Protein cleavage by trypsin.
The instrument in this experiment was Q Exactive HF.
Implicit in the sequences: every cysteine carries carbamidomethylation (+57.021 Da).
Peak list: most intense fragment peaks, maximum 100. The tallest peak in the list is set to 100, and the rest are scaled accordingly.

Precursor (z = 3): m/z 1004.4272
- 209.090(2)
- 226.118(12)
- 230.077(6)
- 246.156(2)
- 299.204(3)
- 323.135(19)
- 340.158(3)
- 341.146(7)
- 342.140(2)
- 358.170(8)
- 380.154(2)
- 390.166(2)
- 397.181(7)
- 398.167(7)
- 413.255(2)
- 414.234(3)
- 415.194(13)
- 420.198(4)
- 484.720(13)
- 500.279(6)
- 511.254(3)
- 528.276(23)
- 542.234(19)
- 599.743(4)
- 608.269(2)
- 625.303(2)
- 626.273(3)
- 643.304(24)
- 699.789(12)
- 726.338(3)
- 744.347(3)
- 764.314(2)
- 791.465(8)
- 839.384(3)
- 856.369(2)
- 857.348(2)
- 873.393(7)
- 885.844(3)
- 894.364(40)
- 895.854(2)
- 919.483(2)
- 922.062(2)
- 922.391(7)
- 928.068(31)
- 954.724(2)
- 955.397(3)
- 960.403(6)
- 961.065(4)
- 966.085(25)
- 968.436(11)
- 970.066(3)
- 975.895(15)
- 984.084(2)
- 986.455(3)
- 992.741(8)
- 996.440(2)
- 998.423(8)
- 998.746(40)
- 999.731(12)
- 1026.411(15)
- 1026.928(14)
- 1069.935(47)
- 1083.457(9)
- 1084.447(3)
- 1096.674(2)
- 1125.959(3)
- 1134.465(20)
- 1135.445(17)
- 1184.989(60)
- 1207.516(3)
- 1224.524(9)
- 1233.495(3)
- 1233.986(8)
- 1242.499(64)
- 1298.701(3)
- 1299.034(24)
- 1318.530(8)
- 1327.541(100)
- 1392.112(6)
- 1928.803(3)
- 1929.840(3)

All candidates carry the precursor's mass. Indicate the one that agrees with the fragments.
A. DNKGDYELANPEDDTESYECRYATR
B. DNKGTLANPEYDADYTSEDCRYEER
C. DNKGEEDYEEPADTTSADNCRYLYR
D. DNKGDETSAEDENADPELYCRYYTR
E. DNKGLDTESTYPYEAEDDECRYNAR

Select E (DNKGLDTESTYPYEAEDDECRYNAR).

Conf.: confident, 99%
Peak assignments: {"246.156": "y(2)", "839.384": "y(6)", "420.198": "y(6)++", "968.436": "y(7)", "484.720": "y(7)++", "1083.457": "y(8)", "542.234": "y(8)++", "599.743": "y(9)++", "1327.541": "y(10)", "699.789": "y(11)++", "764.314": "y(12)++", "894.364": "y(14)++", "975.895": "y(15)++", "1026.411": "y(16)++", "1069.935": "y(17)++", "1134.465": "y(18)++", "1184.989": "y(19)++", "1242.499": "y(20)++", "1299.034": "y(21)++", "928.068": "y(23)+++", "966.085": "y(24)+++", "230.077": "b(2)", "358.170": "b(3)", "415.194": "b(4)", "528.276": "b(5)", "643.304": "b(6)", "744.347": "b(7)", "873.393": "b(8)", "1224.524": "b(11)", "1928.803": "b(17)", "885.844": "y(14)-NH3++", "1125.959": "y(18)-NH3++", "1233.495": "y(20)-H2O++", "1233.986": "y(20)-NH3++", "1318.530": "y(22)-H2O++", "340.158": "b(3)-H2O", "341.146": "b(3)-NH3", "397.181": "b(4)-H2O", "398.167": "b(4)-NH3", "511.254": "b(5)-NH3", "625.303": "b(6)-H2O", "626.273": "b(6)-NH3", "726.338": "b(7)-H2O", "856.369": "b(8)-NH3", "1207.516": "b(11)-NH3", "500.279": "a(5)", "998.423": "parent-H2O+++", "998.746": "parent-NH3+++", "299.204": "internal KGL", "390.166": "internal PYE", "414.234": "internal KGLD"}